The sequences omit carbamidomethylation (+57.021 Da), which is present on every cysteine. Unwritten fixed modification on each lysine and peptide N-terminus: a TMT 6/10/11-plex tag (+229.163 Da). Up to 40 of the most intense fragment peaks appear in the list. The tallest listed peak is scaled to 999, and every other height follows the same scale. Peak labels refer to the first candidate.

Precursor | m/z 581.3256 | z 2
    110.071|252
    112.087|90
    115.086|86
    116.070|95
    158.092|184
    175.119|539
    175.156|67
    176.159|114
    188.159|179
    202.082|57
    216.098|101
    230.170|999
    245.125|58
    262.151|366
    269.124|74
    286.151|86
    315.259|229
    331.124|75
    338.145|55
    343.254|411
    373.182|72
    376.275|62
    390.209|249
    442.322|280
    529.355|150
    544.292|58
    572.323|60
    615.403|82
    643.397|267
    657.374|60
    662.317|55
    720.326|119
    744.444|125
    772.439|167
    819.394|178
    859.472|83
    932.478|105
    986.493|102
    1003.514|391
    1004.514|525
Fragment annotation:
112.087 → imm(R-NH3)
158.092 → y1-NH3
175.119 → y1
202.082 → internal SN
216.098 → internal SQ
230.170 → cleaved tag
286.151 → y2-NH3
315.259 → a1
331.124 → internal SNE
343.254 → b1
373.182 → y3-NH3
390.209 → y3
442.322 → b2
529.355 → b3
572.323 → p-H2O++
615.403 → a4
643.397 → b4
720.326 → y6
744.444 → a5
772.439 → b5
819.394 → y7
859.472 → b6
Peptide candidates:
- LVSNESQR: 0.99
PTMs: only the fixed ones | Chemical formula: C45[13C]4H85N14[15N]O17 | Intensity explained: 63% | Bond coverage: 7 of 7 | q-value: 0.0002 | Taxon: Homo sapiens

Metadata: The sample comes from Homo sapiens. The sample: strain: KKU-100; material: biliary tract cancer cells; extract: whole proteome. Digestion enzyme: trypsin. Instrument: Q Exactive.